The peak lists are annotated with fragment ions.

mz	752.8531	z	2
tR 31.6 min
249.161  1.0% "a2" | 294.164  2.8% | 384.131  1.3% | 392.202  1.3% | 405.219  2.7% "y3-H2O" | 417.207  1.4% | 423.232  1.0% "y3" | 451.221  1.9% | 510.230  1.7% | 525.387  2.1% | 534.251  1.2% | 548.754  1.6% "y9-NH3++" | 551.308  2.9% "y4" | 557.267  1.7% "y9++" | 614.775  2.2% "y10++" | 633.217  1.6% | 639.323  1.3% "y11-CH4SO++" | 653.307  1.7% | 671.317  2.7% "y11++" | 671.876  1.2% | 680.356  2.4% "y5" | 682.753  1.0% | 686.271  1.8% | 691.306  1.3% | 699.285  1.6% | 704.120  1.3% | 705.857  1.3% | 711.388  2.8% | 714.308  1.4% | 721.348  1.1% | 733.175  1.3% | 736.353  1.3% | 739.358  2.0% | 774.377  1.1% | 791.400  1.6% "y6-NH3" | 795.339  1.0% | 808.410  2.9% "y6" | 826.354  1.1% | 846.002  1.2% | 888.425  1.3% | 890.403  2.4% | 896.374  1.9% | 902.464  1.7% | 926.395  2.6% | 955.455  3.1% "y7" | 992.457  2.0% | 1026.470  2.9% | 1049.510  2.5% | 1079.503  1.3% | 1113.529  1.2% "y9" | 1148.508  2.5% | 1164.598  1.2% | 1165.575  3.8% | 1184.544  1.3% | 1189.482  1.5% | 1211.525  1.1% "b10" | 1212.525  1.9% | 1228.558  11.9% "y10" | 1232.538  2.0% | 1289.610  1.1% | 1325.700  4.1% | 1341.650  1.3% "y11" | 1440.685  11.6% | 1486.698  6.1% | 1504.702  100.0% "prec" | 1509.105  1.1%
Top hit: YLDSAM[Oxidation]QEKEFK (confidence 99%)
Modified residues: oxidation on M6
Chemical formula: C66H101N15O23S
Mass error: +0.1 ppm
Bonds covered: 9 of 11
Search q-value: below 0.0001
Protein: Chloride intracellular channel protein 3 (CLIC3, O95833)
Position in protein: 205-216
Protein's organism: Homo sapiens
Neutral mass: 1503.692 Da

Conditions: Taxon: Homo sapiens. Sample conditions: material: esophageal biopsy. Digestion protease: trypsin. For these measurements the instrument was timsTOF Pro 2.